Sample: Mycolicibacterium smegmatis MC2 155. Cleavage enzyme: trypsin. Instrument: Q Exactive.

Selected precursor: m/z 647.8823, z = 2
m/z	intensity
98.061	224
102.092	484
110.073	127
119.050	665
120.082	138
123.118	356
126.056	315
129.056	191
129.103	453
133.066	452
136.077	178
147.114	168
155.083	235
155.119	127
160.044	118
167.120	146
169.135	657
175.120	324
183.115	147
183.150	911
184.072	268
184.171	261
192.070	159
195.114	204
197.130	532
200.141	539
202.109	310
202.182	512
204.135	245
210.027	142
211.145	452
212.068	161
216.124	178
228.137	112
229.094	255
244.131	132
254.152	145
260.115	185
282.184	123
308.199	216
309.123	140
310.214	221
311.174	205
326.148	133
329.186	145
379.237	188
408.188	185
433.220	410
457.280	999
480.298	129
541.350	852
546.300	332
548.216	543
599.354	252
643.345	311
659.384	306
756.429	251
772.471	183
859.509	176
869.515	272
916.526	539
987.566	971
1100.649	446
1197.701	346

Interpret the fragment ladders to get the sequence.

The precursor ion at m/z 647.8823 carries charge 2+, so its neutral mass is 1293.750 Da.

From a start of water plus a proton (19.018), the y ions read from the C-terminal end:
y1 175.120: +156.102 = R
y? 433.220: +258.100 = perhaps E + E
y? 546.300: +113.080 = L/I
y? 659.384: +113.084 = L/I
y? 772.471: +113.087 = L/I
y? 859.509: +87.038 = S
y? 916.526: +57.017 = G
y? 987.566: +71.040 = A
y? 1100.649: +113.083 = L/I
y? 1197.701: +97.052 = P
Going from the last y ion to the whole peptide (MH+): 97.06 = P

Reading the b ions from the N-terminus, with a proton (1.007) as the start:
b2 195.114: +194.107 = perhaps P + P
b3 308.199: +113.085 = L/I
b4 379.237: +71.038 = A

Together the steps give PPLAGSLLL<gap 258.100>R, with each open stretch written as its mass. L is written for L/I.

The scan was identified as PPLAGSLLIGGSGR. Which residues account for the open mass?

258.100: GGSG, 258.096 by calculation
The whole peptide comes to 1293.740 Da, against 1293.750 measured.

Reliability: 99%
Assigned peaks:
y11 987.566
y10 916.526
y12 1100.649
y5 433.220
y13 1197.701
y6 546.300
y1 175.120
y7 659.384
y13 2+ 599.354
b3 308.199
b2 195.114
b4 379.237
y8 772.471
y9 859.509
a2 167.120
internal LAGS 329.186
internal PLA 282.184
internal IGG 228.137